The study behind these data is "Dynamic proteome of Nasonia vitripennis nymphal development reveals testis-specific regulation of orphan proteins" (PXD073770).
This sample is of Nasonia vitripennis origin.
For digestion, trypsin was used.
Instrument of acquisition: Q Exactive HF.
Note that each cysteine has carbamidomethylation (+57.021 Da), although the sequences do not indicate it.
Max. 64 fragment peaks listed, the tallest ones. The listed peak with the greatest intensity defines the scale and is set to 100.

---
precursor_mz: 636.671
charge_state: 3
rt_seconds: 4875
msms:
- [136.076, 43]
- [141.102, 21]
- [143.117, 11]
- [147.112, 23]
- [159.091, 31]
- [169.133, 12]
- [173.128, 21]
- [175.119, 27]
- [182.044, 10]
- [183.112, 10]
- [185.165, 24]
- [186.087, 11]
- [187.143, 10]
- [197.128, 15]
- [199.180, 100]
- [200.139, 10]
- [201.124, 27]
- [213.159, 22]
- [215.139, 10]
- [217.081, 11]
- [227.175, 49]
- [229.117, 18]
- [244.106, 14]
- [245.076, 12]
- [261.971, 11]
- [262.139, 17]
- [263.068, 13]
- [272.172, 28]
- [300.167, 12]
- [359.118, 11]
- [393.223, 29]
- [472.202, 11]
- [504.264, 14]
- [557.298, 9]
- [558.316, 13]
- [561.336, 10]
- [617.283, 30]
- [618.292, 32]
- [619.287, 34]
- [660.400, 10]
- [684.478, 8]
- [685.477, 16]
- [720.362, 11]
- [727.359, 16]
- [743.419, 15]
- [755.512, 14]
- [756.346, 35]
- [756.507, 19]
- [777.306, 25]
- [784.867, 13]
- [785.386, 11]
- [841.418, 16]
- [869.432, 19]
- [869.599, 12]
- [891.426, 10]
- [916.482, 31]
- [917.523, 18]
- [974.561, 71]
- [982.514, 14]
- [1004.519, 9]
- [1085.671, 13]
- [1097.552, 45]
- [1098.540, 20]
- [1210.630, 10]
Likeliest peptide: ILLDENIDLIHDIEDK
Posterior probability: 99%
PTMs: none
Monoisotopic mass: 1906.9888 Da
Cleavages seen: 12 of 15
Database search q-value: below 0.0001
Protein match: Laminin subunit gamma-1 (A0A7M7G9M7)
Protein positions: 1312-1327
Measured neutral mass: 1906.991 Da
Peak assignments: {"147.112": "y1", "199.180": "a2", "227.175": "b2", "262.139": "y2", "359.118": "int DEN", "472.202": "int LDEN", "504.264": "y4", "619.287": "y5", "727.359": "y12²⁺", "756.346": "y6", "784.867": "y13²⁺", "841.418": "y14²⁺", "869.432": "y7", "982.514": "y8", "1097.552": "y9", "1210.630": "y10"}